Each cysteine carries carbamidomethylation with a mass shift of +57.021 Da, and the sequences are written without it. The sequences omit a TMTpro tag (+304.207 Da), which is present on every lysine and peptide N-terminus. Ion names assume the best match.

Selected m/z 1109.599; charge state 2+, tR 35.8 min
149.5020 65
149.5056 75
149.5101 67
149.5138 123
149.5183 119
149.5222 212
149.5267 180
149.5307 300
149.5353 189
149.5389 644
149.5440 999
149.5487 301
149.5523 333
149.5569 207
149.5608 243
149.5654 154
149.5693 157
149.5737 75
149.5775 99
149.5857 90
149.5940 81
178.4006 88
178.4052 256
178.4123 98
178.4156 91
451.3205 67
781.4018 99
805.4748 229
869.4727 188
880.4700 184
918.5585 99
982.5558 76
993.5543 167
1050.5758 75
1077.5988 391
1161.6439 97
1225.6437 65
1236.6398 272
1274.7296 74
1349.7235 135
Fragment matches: 451.3205 is y1; 869.4727 is y5; 982.5558 is y6; 1225.6437 is y9; 781.4018 is b5; 880.4700 is b6; 993.5543 is b7; 1050.5758 is b8; 1236.6398 is b10; 1349.7235 is b11; 805.4748 is y5-CH4SO; 918.5585 is y6-CH4SO; 1161.6439 is y9-CH4SO; 1274.7296 is y10-CH4SO; 1077.5988 is precursor-CH4SO++
Proposed peptide: STNSSVLGADLPSSM(ox)K, probability 0.90
Molecular formula: C81[13C]14H162N20[15N]4O33S | Monoisotopic mass: 2217.1808 Da | Cleavages seen: 7 of 15 | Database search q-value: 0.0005 | Protein's organism: Homo sapiens | Neutral mass: 2217.183 Da | Specificity: one end was not made by the enzyme | Stretches of unproven order: S1-S5, A9-D10, P12-M15

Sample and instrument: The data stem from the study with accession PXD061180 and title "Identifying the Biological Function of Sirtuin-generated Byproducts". The sample was prepared from Homo sapiens. Experimental condition: strain: HCT116; material: cell lysate; extract: soluble fraction after 48-58 °C heat gradient; multiplexed treatments: water control, O-acetyl-ADP-ribose, ADP-ribose, nicotinamide, NAD, AMP (1 mM each). The proteins underwent trypsin digestion. The spectra come from Orbitrap Fusion Lumos, and fragmentation was by HCD.